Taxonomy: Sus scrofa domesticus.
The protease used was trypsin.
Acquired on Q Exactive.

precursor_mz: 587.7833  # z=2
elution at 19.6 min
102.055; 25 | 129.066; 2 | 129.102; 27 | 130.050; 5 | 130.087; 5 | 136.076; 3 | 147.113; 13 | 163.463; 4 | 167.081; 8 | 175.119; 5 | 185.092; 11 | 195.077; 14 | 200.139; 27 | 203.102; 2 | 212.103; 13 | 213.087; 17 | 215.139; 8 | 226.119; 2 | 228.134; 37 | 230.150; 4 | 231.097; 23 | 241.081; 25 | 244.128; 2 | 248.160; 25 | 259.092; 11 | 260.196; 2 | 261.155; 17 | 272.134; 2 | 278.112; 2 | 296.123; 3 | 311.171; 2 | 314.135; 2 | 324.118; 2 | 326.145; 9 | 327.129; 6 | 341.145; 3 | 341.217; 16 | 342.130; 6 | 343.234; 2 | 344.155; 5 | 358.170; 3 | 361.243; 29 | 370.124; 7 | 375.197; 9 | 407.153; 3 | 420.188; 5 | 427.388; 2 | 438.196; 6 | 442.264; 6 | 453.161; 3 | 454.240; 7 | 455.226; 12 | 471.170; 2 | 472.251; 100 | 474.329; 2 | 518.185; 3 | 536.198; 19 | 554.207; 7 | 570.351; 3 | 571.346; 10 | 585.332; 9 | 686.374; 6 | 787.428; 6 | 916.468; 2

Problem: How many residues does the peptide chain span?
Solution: It has 10 residues.

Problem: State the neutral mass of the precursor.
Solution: Using (m/z − 1.00728) × 2, the mass is 1173.552 Da.

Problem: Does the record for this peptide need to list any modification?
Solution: No, none to report.

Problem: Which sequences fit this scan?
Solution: EEETTIPNNK
Assignment confidence: 0.99
Other candidates: -

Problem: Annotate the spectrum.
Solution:
y1 +K	147.113
y2 +N	261.155
y3 +N	375.197
y4 +P	472.251
y5 +I	585.332
y6 +T	686.374
y7 +T	787.428
y8 +E	916.468
b2 +EE	259.092
y1-H2O	129.102
y1-NH3	130.087
y2-NH3	244.128
y3-NH3	358.170
y4-H2O	454.240
y4-NH3	455.226
b2-H2O	241.081
b3-H2O	370.124
b4-H2O	471.170
a1	102.055
a2	231.097
internal-TT-H2O	185.092
internal-TT	203.102
internal-PN	212.103
internal-TI	215.139
internal-PNN	326.145

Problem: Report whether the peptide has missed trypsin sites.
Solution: The peptide contains none.

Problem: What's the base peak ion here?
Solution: Assignment for m/z 472.251: y4, i.e. the last 4 residues (PNNK), charge 1+.